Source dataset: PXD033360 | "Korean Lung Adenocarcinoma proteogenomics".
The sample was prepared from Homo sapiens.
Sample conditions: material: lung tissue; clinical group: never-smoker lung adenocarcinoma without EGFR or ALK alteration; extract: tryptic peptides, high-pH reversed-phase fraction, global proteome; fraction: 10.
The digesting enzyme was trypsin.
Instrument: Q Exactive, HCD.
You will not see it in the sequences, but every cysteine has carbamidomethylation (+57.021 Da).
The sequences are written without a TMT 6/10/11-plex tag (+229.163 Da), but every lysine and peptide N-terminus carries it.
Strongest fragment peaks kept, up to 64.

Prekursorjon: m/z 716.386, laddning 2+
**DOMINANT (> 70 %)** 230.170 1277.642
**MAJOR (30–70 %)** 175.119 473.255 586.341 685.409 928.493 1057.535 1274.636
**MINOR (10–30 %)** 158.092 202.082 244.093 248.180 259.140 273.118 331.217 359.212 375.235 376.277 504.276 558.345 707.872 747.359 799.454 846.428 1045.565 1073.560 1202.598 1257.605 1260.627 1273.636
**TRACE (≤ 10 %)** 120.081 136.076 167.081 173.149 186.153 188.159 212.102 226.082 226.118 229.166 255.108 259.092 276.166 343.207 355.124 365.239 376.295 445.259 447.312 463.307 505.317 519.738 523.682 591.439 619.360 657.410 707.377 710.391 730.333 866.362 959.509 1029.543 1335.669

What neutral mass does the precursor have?
M = (m/z − 1.00728) × 2 = 1430.757 Da.

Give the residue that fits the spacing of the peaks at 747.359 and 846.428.
The residue mass of valine (V) is 99.068, which matches the gap of 99.069.

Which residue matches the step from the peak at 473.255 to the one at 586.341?
With a residue mass of 113.084, leucine or isoleucine (L/I) matches the gap of 113.086.

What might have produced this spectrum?
ENLVNEEVTR (almost certain)

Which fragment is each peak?
m/z 175.119: y1 +R
m/z 276.166: y2 +T
m/z 375.235: y3 +V
m/z 504.276: y4 +E
m/z 747.359: y6 +NE
m/z 846.428: y7 +V
m/z 959.509: y8 +L
m/z 1073.560: y9 +N
m/z 359.212: b1 +E
m/z 473.255: b2 +N
m/z 586.341: b3 +L
m/z 685.409: b4 +V
m/z 799.454: b5 +N
m/z 928.493: b6 +E
m/z 1057.535: b7 +E
m/z 158.092: y1-NH3
m/z 259.140: y2-NH3
m/z 730.333: y6-NH3
m/z 331.217: a1
m/z 445.259: a2
m/z 558.345: a3
m/z 657.410: a4
m/z 1029.543: a7
m/z 707.377: precursor-H2O²⁺
m/z 707.872: precursor-NH3²⁺
m/z 226.082: internal NE-H2O
m/z 244.093: internal NE
m/z 259.092: internal EE
m/z 230.170: intact tag

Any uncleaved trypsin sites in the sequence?
None were missed.